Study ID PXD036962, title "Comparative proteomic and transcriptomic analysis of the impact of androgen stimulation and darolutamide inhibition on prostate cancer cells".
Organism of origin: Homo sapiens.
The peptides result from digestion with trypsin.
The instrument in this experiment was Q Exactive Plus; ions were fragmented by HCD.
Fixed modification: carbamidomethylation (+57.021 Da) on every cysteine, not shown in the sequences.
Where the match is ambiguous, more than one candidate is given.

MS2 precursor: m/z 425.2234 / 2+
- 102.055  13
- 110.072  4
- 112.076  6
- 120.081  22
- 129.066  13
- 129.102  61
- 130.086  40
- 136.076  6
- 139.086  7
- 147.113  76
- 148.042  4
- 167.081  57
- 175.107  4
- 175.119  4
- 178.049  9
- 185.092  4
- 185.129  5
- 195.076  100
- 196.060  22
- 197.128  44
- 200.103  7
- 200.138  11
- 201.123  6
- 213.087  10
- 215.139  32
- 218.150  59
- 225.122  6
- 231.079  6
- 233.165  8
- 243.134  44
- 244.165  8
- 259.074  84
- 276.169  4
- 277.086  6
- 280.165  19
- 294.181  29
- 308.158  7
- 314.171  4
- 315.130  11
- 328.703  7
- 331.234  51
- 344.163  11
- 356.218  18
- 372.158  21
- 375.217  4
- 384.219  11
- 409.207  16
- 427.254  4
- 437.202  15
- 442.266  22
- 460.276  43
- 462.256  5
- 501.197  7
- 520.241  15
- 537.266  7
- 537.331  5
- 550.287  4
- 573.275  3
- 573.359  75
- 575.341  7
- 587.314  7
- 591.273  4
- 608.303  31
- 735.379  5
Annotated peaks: 147.113 y1; 218.150 y2; 331.234 y3; 460.276 y4; 573.359 y5; 277.086 b2; 129.102 y1-18; 130.086 y1-17; 200.138 y2-18; 201.123 y2-17; 442.266 y4-18; 213.087 b2-64; 259.074 b2-18; 372.158 b3-18; 501.197 b4-18; 102.055 a1; 356.218 int(LEL); 427.254 int(LELA)
Proposed peptide: EM(ox)LELAK [99%]
Elemental formula: C36H64N8O13S | Calculated mass: 848.4314 Da | Precursor error: +1.0 ppm | Bonds covered: 5 of 6 | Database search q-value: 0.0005 | Observed mass: 848.432 Da | Residues the ladder does not order: E1-M2
Likely also present: EIAQDFK, charge 2, m/z 425.72; its peaks: 243.134 b2; 294.181 y2; 314.171 b3; 409.207 y3; 537.266 y4; 608.303 y5